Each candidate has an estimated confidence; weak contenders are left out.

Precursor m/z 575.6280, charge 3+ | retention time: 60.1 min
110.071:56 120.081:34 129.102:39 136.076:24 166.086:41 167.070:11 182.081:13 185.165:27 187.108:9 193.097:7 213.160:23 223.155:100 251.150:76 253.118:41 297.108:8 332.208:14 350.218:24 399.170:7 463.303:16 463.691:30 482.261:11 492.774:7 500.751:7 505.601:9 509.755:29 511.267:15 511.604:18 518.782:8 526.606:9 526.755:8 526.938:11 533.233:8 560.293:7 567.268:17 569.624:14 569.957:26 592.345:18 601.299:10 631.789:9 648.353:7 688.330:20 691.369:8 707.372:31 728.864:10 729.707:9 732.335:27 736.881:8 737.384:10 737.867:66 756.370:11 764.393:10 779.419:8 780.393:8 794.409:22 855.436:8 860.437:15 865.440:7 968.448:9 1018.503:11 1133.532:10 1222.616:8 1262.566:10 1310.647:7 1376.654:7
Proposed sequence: HIVLEDGTKMKGYSF
Match confidence: very high, 99%
Close rivals: none found
PTMs: none; Formula: C78H121N19O23S; Explained intensity: 73%; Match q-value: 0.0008; Species: Homo sapiens; Stretches of unproven order: K11-Y13
Peak identities:
* 166.086 = y1
* 253.118 = y2
* 601.299 = y5
* 732.335 = y6
* 860.437 = y7
* 1018.503 = y9
* 509.755 = y9^2+
* 1133.532 = y10
* 567.268 = y10^2+
* 1262.566 = y11
* 631.789 = y11^2+
* 688.330 = y12^2+
* 737.867 = y13^2+
* 794.409 = y14^2+
* 251.150 = b2
* 350.218 = b3
* 463.303 = b4
* 592.345 = b5
* 707.372 = b6
* 764.393 = b7
* 865.440 = b8
* 736.881 = b13^2+
* 780.393 = b14^2+
* 500.751 = y9-H2O^2+
* 728.864 = y13-H2O^2+
* 332.208 = b3-H2O
* 223.155 = a2
* 569.624 = precursor-H2O^3+
* 569.957 = precursor-NH3^3+
* 185.165 = internal IV-CO
* 213.160 = internal IV
* 110.071 = Imm-H
* 120.081 = Imm-F
* 136.076 = Imm-Y
* 737.384 = b13^2+ 13C

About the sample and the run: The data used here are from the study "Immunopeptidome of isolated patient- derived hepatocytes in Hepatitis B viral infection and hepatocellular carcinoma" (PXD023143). Organism: Homo sapiens. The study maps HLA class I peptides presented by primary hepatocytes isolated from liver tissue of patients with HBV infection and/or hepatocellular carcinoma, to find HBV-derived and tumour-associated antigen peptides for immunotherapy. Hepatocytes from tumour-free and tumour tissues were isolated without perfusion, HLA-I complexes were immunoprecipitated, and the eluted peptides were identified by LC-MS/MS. Take into account that no protease digestion was applied to these peptides. The peptide ions were fragmented by HCD; the mass spectrometer was Orbitrap Fusion Lumos.